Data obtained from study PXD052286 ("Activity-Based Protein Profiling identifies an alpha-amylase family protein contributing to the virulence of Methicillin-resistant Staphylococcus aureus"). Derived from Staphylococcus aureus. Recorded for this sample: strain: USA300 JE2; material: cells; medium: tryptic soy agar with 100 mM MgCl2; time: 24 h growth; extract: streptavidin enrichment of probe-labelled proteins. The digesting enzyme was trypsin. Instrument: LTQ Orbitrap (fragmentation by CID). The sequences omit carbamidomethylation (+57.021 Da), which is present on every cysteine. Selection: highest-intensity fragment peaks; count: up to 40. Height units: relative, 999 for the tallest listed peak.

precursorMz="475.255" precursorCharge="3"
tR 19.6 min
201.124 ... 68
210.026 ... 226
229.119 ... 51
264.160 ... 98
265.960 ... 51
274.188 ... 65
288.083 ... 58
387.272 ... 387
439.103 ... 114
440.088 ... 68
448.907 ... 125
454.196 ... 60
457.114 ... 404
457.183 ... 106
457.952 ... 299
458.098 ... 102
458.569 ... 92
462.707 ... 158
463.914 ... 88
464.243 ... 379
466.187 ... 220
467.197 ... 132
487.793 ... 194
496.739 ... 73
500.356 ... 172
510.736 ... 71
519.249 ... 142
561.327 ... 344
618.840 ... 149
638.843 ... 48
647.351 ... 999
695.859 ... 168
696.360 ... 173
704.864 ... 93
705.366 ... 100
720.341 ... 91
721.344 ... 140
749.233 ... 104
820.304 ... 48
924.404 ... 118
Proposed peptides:
1. VEHVESNEILVR (90%)
Mods: none | Calculated mass: 1422.7467 Da | Backbone bonds with an ion: 4 of 11 | Protein: DNA-directed RNA polymerase subunit beta (rpoB, Q932F8) | Residues: 681-692 | Species: Staphylococcus aureus | Precursor neutral mass: 1422.743 Da | Stretches of unproven order: V1-E2, H3-E8, V11-R12
Fragment ions:
201.124 ... 68 a2
210.026 ... 226 none
229.119 ... 51 b2
264.160 ... 98 none
265.960 ... 51 none
274.188 ... 65 y2
288.083 ... 58 none
387.272 ... 387 y3
439.103 ... 114 none
440.088 ... 68 none
448.907 ... 125 none
454.196 ... 60 b8-NH3(2+)
457.114 ... 404 none
457.183 ... 106 none
457.952 ... 299 none
458.098 ... 102 none
458.569 ... 92 none
462.707 ... 158 b8(2+)
463.914 ... 88 none
464.243 ... 379 none
466.187 ... 220 none
467.197 ... 132 none
487.793 ... 194 none
496.739 ... 73 none
500.356 ... 172 y4
510.736 ... 71 b9-NH3(2+)
519.249 ... 142 b9(2+)
561.327 ... 344 none
618.840 ... 149 none
638.843 ... 48 none
647.351 ... 999 none
695.859 ... 168 none
696.360 ... 173 none
704.864 ... 93 none
705.366 ... 100 none
720.341 ... 91 none
721.344 ... 140 none
749.233 ... 104 none
820.304 ... 48 none
924.404 ... 118 b8